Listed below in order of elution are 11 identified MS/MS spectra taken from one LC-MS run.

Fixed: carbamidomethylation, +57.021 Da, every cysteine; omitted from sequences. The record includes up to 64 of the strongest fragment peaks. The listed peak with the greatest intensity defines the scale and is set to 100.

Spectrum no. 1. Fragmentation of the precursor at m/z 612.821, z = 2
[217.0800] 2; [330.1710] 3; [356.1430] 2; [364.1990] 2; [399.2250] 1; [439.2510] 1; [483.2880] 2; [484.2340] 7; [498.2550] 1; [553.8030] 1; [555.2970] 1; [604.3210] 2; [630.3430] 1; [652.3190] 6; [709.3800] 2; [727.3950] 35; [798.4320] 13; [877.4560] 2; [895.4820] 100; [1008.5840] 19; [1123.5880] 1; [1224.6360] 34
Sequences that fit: {"TDLPAPEEKPK": "99%"}
Calculated mass: 1223.6398 Da
Backbone bonds with an ion: 6 of 10
Protein: Heat shock protein Hsp88 (PDIGIT_LOCUS334, A0A9W4U1M1)
Residues: 185-195
Measured neutral mass: 1223.627 Da
What each peak is: 217.08 = b2, 330.17 = b3, 356.14 = internal-PEE, 364.20 = y6++, 439.25 = y8-H2O++, 483.29 = y4-H2O, 498.26 = b5, 604.32 = precursor-NH3++, 630.34 = y5, 709.38 = y6-H2O, 727.40 = y6, 798.43 = y7, 895.48 = y8, 1008.58 = y9, 1123.59 = y10, 1224.64 = precursor

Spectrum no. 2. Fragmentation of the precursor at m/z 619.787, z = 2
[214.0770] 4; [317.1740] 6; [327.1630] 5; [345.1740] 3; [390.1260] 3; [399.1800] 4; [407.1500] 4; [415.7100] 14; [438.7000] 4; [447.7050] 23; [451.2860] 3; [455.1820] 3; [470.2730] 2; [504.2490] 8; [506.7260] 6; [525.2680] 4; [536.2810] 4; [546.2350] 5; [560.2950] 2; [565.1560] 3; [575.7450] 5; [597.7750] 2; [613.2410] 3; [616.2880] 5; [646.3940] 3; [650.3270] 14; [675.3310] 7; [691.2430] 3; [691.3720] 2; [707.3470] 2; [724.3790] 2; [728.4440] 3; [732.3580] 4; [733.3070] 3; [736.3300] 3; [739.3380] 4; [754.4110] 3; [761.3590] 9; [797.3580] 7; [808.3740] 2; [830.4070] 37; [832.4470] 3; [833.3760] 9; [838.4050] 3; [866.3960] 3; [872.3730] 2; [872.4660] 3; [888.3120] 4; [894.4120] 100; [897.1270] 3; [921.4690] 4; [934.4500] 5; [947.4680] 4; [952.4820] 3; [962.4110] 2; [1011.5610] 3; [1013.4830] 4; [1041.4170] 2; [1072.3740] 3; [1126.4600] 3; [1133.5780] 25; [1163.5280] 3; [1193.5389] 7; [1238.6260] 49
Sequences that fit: {"SSGIPM(ox)NPTYR": "98%"}
Calculated mass: 1237.5761 Da
Backbone bonds with an ion: 5 of 10
Protein: 21 kDa subunit of NADH dehydrogenase (PDIGIT_LOCUS11461, A0A9W4UKI9)
Residues: 34-44
Measured neutral mass: 1237.559 Da
What each peak is: 214.08 = b3-H2O, 327.16 = b4-H2O, 345.17 = b4, 399.18 = y6++, 415.71 = y7-CH4SO++, 438.70 = y7-H2O++, 447.71 = y7++, 504.25 = y8++, 525.27 = b6-CH4SO, 536.28 = y4, 650.33 = y5, 797.36 = y6, 830.41 = y7-CH4SO, 894.41 = y7

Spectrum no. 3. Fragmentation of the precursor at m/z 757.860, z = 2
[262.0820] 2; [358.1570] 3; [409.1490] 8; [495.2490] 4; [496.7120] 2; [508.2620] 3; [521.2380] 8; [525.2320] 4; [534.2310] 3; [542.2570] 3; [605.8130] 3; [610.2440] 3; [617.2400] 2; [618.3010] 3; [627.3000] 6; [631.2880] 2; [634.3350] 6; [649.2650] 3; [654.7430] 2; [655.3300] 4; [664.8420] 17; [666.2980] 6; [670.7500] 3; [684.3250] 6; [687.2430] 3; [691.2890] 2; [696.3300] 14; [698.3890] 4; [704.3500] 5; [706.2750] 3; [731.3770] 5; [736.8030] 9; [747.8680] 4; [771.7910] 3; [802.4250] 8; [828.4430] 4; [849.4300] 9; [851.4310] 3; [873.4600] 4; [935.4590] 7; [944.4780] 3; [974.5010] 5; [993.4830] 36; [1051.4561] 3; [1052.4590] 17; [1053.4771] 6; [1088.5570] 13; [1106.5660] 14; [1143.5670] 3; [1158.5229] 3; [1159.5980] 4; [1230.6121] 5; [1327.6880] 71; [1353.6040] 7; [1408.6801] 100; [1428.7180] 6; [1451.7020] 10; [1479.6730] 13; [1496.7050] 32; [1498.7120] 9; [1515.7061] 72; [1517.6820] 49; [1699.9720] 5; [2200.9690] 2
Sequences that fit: {"FNM(ox)LGSGSALSETGK": "90%"}
Calculated mass: 1513.7083 Da
Backbone bonds with an ion: 6 of 14
Protein: Asl1-like glycosyl hydrolase catalytic domain-containing protein (PDIGIT_LOCUS8105, A0A9W4XNK7)
Residues: 471-485
Measured neutral mass: 1513.705 Da
What each peak is: 409.15 = b3, 618.30 = y13-H2O++, 627.30 = y13++, 634.34 = y6, 649.27 = b6-NH3, 666.30 = b6, 684.33 = y14++, 706.28 = b7-NH3, 849.43 = y9, 993.48 = y11, 1088.56 = y12-H2O, 1106.57 = y12

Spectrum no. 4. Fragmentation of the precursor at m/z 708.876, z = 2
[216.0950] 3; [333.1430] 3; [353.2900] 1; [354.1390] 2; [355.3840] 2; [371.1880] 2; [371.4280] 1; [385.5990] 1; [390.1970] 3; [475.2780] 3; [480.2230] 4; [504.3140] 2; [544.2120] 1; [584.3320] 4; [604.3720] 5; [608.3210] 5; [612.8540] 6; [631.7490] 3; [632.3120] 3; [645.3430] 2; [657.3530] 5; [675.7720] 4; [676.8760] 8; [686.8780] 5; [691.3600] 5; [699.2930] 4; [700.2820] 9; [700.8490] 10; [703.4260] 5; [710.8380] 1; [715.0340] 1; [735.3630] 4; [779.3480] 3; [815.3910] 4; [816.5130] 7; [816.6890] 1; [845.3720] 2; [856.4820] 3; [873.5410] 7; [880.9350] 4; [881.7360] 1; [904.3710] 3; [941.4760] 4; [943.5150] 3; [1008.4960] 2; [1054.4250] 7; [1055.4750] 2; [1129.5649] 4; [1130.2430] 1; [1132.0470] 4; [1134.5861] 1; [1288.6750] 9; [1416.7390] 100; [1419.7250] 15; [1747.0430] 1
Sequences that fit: {"GAGPNM(ox)GIVTSAVVK": "90%"}
Calculated mass: 1415.7443 Da
Backbone bonds with an ion: 6 of 14
Protein: FAD-binding PCMH-type domain-containing protein (PDIGIT_LOCUS3273, A0A9W4U6C0)
Residues: 209-223
Measured neutral mass: 1415.737 Da
What each peak is: 544.21 = b6, 604.37 = y6, 676.88 = precursor-CH4SO++, 703.43 = y7, 816.51 = y8, 873.54 = y9, 1008.50 = b12-CH4SO, 1055.48 = b12-NH3, 1134.59 = y11, 1288.68 = y13, 1416.74 = precursor

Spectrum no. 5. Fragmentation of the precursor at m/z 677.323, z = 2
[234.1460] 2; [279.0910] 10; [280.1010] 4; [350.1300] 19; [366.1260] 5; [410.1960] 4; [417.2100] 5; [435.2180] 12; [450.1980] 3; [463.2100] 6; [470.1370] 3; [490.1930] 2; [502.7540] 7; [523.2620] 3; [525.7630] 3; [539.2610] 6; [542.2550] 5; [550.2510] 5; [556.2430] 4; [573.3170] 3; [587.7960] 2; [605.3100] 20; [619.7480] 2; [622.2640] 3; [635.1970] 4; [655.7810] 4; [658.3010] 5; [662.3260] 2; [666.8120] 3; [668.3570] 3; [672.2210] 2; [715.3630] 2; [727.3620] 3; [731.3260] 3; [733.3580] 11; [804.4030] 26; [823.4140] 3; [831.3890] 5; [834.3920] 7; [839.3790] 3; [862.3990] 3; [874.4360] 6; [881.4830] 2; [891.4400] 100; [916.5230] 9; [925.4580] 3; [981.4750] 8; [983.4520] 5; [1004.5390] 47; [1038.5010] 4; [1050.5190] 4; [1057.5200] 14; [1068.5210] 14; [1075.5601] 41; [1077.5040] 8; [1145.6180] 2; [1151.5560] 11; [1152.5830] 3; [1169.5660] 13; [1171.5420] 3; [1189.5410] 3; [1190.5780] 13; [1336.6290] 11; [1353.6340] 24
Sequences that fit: {"YDALSAQLEESK": "99%"}
Calculated mass: 1352.6460 Da
Backbone bonds with an ion: 7 of 11
Protein: Uncharacterized protein (PDIGIT_LOCUS4824, A0A9W4XNP3)
Residues: 1578-1589
Measured neutral mass: 1352.631 Da
What each peak is: 234.15 = y2, 350.13 = b3, 463.21 = b4, 550.25 = b5, 605.31 = y5, 715.36 = y6-H2O, 731.33 = b7-H2O, 804.40 = y7, 891.44 = y8, 1004.54 = y9, 1075.56 = y10, 1189.54 = b11-H2O, 1190.58 = y11

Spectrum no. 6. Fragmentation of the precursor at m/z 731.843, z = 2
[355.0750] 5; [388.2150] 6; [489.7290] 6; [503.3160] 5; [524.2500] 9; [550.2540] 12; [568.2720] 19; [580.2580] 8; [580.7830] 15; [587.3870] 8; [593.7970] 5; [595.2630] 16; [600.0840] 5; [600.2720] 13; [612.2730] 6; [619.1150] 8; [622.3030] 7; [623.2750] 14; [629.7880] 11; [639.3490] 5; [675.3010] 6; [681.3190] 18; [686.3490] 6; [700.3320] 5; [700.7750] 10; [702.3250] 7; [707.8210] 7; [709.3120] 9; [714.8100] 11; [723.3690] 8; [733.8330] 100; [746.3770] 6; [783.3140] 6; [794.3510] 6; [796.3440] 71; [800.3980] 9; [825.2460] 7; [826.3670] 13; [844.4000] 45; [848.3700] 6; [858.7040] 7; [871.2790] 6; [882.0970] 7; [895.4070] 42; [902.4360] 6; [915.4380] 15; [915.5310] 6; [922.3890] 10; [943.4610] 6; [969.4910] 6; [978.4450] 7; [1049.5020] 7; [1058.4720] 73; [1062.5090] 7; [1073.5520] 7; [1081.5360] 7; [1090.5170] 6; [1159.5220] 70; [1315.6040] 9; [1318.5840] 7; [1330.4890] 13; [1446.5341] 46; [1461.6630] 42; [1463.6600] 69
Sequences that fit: {"FGVTYVDYEGGQK": "99%"}
Calculated mass: 1461.6776 Da
Backbone bonds with an ion: 7 of 12
Protein: beta-glucosidase (PDIGIT_LOCUS12823, A0A9W4UPB4)
Residues: 477-489
Measured neutral mass: 1461.671 Da
What each peak is: 550.25 = b5-H2O, 568.27 = b5, 580.26 = y10++, 629.79 = y11++, 681.32 = y6, 796.34 = y7, 895.41 = y8, 1058.47 = y9, 1159.52 = y10, 1315.60 = y12

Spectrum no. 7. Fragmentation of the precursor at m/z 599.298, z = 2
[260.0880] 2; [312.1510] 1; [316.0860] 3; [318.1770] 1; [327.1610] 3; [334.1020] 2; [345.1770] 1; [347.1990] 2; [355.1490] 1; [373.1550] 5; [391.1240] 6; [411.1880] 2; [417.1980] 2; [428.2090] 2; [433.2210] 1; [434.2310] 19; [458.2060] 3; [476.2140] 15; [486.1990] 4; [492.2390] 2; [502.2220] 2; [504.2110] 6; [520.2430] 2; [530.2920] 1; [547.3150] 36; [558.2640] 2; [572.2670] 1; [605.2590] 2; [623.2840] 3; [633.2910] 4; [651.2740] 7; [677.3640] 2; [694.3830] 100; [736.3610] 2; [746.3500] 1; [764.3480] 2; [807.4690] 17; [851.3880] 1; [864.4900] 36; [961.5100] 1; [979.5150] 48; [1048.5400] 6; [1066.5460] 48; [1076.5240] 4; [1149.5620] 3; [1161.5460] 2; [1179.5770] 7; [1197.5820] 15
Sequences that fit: {"MSDGLFLSTAR": "99%"}
Calculated mass: 1196.5860 Da
Backbone bonds with an ion: 8 of 10
Protein: Isocitrate dehydrogenase [NAD] subunit 2, mitochondrial (PDIGIT_LOCUS154, A0A9W4XFY5)
Residues: 226-236
Measured neutral mass: 1196.581 Da
What each peak is: 318.18 = internal-GLF, 334.10 = b3, 347.20 = y3, 391.12 = b4, 417.20 = y4-NH3, 434.23 = y4, 476.21 = a5, 486.20 = b5-H2O, 504.21 = b5, 530.29 = y5-NH3, 547.32 = y5, 623.28 = a6, 651.27 = b6, 677.36 = y6-NH3, 694.38 = y6, 736.36 = a7, 746.35 = b7-H2O, 764.35 = b7, 807.47 = y7, 851.39 = b8, 864.49 = y8, 961.51 = y9-H2O, 979.52 = y9, 1048.54 = y10-H2O, 1066.55 = y10, 1197.58 = precursor

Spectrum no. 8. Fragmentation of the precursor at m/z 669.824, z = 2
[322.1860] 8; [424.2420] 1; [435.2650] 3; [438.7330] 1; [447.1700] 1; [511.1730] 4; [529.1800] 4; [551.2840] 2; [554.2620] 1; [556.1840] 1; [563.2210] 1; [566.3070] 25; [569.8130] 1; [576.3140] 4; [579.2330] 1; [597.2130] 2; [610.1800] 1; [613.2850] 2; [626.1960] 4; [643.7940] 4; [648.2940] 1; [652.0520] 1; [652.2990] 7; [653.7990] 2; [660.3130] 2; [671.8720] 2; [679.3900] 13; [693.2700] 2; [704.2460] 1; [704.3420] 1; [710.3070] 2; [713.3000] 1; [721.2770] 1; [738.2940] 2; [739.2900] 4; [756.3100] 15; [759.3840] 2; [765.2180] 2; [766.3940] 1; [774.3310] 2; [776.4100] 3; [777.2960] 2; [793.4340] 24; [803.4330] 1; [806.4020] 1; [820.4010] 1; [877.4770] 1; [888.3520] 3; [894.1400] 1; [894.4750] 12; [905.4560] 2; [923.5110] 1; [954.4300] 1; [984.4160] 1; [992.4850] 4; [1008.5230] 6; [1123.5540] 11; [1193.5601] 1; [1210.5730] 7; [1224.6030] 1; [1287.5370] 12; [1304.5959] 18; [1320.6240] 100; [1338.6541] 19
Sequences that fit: {"QSDNTNLMLFR": "99%"}
Calculated mass: 1337.6398 Da
Backbone bonds with an ion: 9 of 10
Protein: Fumarylacetoacetase-like C-terminal domain-containing protein (PDIGIT_LOCUS2157, A0A9W4U664)
Residues: 175-185
Measured neutral mass: 1337.633 Da
What each peak is: 322.19 = y2, 435.27 = y3, 438.73 = y7-H2O++, 529.18 = b5-NH3, 566.31 = y4, 679.39 = y5, 756.31 = b7-NH3, 776.41 = y6-NH3, 793.43 = y6, 894.48 = y7, 1008.52 = y8, 1123.55 = y9, 1193.56 = y10-NH3, 1210.57 = y10

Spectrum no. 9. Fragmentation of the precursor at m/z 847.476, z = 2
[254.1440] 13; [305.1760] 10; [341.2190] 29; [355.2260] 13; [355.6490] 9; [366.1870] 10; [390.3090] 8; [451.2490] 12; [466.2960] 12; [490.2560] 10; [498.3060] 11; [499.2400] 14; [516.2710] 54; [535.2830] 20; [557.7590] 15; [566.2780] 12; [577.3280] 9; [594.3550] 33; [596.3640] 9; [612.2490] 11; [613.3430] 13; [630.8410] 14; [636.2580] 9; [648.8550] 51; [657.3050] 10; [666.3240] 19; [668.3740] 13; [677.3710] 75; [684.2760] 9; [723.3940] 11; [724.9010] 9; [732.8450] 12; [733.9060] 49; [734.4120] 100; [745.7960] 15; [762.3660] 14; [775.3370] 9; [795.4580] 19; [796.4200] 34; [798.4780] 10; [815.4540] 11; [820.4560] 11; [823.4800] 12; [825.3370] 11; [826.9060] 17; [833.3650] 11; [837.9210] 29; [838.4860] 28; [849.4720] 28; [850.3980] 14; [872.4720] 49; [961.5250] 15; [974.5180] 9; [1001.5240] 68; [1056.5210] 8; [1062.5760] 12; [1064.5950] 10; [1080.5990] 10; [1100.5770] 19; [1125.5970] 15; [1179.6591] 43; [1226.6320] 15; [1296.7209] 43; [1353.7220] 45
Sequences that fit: {"NILGPVVEGTVVPNGTK": "99%"}
Calculated mass: 1692.9410 Da
Backbone bonds with an ion: 9 of 16
Protein: 2-methylcitrate dehydratase (PDIGIT_LOCUS12293, A0A9W4UQH8)
Residues: 118-134
Measured neutral mass: 1692.937 Da
What each peak is: 305.18 = y3, 341.22 = b3, 499.24 = y5-NH3, 516.27 = y5, 577.33 = b6-NH3, 594.36 = b6, 648.86 = y13++, 668.37 = y14-H2O++, 677.37 = y14++, 724.90 = y15-H2O++, 733.91 = y15++, 815.45 = y8, 872.47 = y9, 1001.52 = y10, 1062.58 = b11-NH3, 1100.58 = y11, 1296.72 = y13, 1353.72 = y14

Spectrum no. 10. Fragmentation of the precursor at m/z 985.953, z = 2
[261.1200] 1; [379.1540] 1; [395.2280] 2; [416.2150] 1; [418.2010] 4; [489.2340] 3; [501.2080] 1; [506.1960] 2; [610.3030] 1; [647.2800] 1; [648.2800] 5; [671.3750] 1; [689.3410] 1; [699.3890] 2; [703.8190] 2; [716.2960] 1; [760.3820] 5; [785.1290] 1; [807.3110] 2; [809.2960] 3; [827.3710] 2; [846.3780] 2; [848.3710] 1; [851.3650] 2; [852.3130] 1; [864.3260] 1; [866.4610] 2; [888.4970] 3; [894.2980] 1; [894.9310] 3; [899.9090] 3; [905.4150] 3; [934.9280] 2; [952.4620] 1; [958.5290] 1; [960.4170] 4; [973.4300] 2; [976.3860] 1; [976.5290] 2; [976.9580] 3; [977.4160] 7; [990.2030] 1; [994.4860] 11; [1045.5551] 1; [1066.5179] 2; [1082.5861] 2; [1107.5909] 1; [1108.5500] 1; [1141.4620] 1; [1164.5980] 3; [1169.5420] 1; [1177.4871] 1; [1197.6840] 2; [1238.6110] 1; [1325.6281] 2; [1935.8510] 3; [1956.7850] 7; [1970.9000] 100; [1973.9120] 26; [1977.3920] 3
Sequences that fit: {"ATSCNLCGLSFATVADQR": "90%"}
Calculated mass: 1969.8986 Da
Backbone bonds with an ion: 9 of 17
Protein: VLRF1 domain-containing protein (PDIGIT_LOCUS10048, A0A9W4UKZ5)
Residues: 64-81
Measured neutral mass: 1969.891 Da
What each peak is: 418.20 = y3, 489.23 = y4, 647.28 = b6, 689.34 = y6, 760.38 = y7, 807.31 = b7, 864.33 = b8, 899.91 = y16++, 976.96 = precursor-H2O++, 977.42 = b9, 994.49 = y9, 1107.59 = y10, 1164.60 = y11, 1970.90 = precursor

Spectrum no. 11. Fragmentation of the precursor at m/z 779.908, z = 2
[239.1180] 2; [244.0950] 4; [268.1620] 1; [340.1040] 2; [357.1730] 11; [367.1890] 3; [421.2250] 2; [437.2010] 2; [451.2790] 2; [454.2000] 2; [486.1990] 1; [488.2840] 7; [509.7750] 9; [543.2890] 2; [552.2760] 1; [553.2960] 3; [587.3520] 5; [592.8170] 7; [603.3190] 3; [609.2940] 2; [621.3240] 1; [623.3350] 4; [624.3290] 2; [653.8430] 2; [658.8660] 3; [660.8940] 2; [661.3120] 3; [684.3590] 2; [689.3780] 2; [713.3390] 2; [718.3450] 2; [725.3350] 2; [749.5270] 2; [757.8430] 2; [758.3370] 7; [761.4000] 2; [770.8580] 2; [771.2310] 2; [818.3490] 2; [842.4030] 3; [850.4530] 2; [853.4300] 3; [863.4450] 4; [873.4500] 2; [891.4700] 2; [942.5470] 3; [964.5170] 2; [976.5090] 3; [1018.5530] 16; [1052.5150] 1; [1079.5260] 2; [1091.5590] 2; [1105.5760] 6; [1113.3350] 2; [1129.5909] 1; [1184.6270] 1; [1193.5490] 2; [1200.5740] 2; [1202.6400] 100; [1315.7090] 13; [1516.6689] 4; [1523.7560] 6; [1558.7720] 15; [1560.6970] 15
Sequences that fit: {"DQLPSPAAGVFDTLK": "90%"}
Calculated mass: 1557.8039 Da
Backbone bonds with an ion: 6 of 14
Protein: Gem-associated protein 5 TPR domain-containing protein (PDIGIT_LOCUS742, A0A9W4U3J6)
Residues: 910-924
Measured neutral mass: 1557.801 Da
What each peak is: 244.10 = b2, 357.17 = b3, 437.20 = b4-NH3, 509.78 = y10++, 543.29 = internal-PAAGVF, 553.30 = y11++, 592.82 = y12-H2O++, 623.34 = y5, 761.40 = y7-H2O, 850.45 = y8, 1018.55 = y10, 1105.58 = y11, 1184.63 = y12-H2O, 1202.64 = y12, 1315.71 = y13

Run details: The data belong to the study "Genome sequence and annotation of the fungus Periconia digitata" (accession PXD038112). Species: Periconia digitata. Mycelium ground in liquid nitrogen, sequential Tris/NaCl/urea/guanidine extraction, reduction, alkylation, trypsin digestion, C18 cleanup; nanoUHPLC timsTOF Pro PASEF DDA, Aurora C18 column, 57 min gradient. Sample conditions: strain: Y3 (CNCM I-4278); material: mycelium. The enzyme used for digestion was trypsin. MS/MS acquired on timsTOF Pro.